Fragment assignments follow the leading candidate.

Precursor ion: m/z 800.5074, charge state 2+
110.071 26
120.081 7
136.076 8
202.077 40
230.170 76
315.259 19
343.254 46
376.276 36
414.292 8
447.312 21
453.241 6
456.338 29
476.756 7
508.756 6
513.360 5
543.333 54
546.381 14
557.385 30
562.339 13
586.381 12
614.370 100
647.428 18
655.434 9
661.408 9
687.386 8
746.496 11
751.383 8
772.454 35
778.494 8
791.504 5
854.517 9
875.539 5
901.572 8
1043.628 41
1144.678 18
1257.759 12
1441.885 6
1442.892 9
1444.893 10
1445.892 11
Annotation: 376.276 is y1 +K(+229.16) | 546.381 is y3 +GI | 647.428 is y4 +T | 746.496 is y5 +V | 875.539 is y6 +E | 1043.628 is y8 +PA | 1144.678 is y9 +T | 1257.759 is y10 +I | 343.254 is b1 +(+229.16)-L | 456.338 is b2 +I | 557.385 is b3 +T | 854.517 is b6 +PAE | 315.259 is a1 | 791.504 is precursor-H2O++ | 230.170 is intact tag
Top candidate: (+229.16)-LITPAEVTGIK(+229.16)
Confidence: 99%
Chemical formula: C68[13C]8H132N14[15N]2O20; Calculated monoisotopic mass: 1599.0013 Da; Matched intensity: 46%; Protein: Ferredoxin--NADP reductase (EU348_15390, A0A411DQ48); Position in protein: 207-217

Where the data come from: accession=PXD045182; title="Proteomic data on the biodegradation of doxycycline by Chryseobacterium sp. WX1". The biological source of the sample is Chryseobacterium sp. P567. Sample details: strain: WX1; material: cells; time: 24 h; medium: doxycycline degradation medium. Enzyme: trypsin. Recorded with HCD fragmentation (instrument: Orbitrap Exploris 480).